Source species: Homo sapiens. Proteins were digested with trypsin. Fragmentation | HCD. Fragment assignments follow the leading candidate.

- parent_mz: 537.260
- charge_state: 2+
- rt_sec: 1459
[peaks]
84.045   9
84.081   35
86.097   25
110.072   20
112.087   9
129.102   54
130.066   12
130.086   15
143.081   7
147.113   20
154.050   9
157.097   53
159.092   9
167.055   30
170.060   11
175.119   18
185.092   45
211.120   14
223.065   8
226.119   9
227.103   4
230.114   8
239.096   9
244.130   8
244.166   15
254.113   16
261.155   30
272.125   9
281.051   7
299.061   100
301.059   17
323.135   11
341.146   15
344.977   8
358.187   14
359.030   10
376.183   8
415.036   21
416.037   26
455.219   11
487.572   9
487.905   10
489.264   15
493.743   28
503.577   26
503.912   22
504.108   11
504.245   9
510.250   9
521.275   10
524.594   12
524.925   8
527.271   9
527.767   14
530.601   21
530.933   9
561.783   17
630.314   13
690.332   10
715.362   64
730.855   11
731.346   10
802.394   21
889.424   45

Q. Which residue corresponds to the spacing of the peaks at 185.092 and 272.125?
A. They sit 87.033 apart, and that matches serine (S) (residue mass 87.032).

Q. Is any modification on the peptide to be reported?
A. Yes: deamidation on N8.

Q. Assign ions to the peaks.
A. 147.113 = y1+, 261.155 = y2+, 376.183 = y3+, 489.264 = y4+, 715.362 = y6+, 358.187 = y6++, 802.394 = y7+, 889.424 = y8+, 493.743 = y9++, 185.092 = b2+, 272.125 = b3+, 129.102 = y1-H2O+, 130.086 = y1-NH3+, 254.113 = b3-H2O+, 341.146 = b4-H2O+, 157.097 = a2+, 244.130 = a3+, 84.045 = imm. E-H2O, 84.081 = imm. K-NH3, 86.097 = imm. L/I

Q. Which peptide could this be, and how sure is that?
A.
1. SPSSPELN(+0.98)NK (0.95)

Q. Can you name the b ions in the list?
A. b2 and b3.

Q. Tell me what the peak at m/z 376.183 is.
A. The ion y3+ gives the peak at m/z 376.183; it corresponds to the last 3 residues (NNK), charge 1+.

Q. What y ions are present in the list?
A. y1, y2, y3, y4, y6, y7, y8 and y9.

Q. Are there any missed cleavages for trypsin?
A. None were missed.